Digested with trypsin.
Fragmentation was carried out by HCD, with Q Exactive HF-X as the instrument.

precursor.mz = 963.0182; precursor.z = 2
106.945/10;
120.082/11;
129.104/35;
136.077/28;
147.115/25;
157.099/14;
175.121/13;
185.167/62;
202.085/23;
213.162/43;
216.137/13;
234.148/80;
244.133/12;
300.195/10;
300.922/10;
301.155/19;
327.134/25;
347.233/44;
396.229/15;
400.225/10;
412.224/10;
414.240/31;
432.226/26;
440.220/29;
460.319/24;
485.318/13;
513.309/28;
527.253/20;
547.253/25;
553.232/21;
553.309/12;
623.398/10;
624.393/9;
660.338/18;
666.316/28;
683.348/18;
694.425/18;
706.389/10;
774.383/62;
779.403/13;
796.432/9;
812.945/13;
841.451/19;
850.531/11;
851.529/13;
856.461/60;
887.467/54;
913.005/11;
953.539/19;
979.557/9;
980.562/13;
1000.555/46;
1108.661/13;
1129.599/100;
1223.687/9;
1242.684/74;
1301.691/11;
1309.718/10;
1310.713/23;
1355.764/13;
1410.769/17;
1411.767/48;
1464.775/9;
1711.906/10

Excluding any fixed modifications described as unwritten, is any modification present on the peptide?
No, none to report.

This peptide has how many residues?
Peptide length = 17 residues.

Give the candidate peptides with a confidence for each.
GVSPDNLIELLNLDQER
Certainty: 99%

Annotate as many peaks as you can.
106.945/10 ?;
120.082/11 ?;
129.104/35 a2;
136.077/28 ?;
147.115/25 ?;
157.099/14 b2;
175.121/13 y1;
185.167/62 ?;
202.085/23 ?;
213.162/43 ?;
216.137/13 a3;
234.148/80 ?;
244.133/12 b3;
300.195/10 ?;
300.922/10 ?;
301.155/19 ?;
327.134/25 int(PDN);
347.233/44 ?;
396.229/15 ?;
400.225/10 ?;
412.224/10 ?;
414.240/31 ?;
432.226/26 y3;
440.220/29 int(PDNL);
460.319/24 ?;
485.318/13 ?;
513.309/28 ?;
527.253/20 ?;
547.253/25 y4;
553.232/21 b6-NH3;
553.309/12 ?;
623.398/10 ?;
624.393/9 ?;
660.338/18 y5;
666.316/28 b7-NH3;
683.348/18 b7;
694.425/18 ?;
706.389/10 ?;
774.383/62 y6;
779.403/13 b8-NH3;
796.432/9 b8;
812.945/13 ?;
841.451/19 y14²⁺;
850.531/11 ?;
851.529/13 ?;
856.461/60 ?;
887.467/54 y7;
913.005/11 ?;
953.539/19 ?;
979.557/9 ?;
980.562/13 ?;
1000.555/46 y8;
1108.661/13 ?;
1129.599/100 y9;
1223.687/9 ?;
1242.684/74 y10;
1301.691/11 ?;
1309.718/10 ?;
1310.713/23 ?;
1355.764/13 y11;
1410.769/17 ?;
1411.767/48 ?;
1464.775/9 ?;
1711.906/10 ?

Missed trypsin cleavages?
No missed sites.

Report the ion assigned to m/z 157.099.
The peak at m/z 157.099 is assigned to b2, which represents the first 2 residues (GV), charge 1+.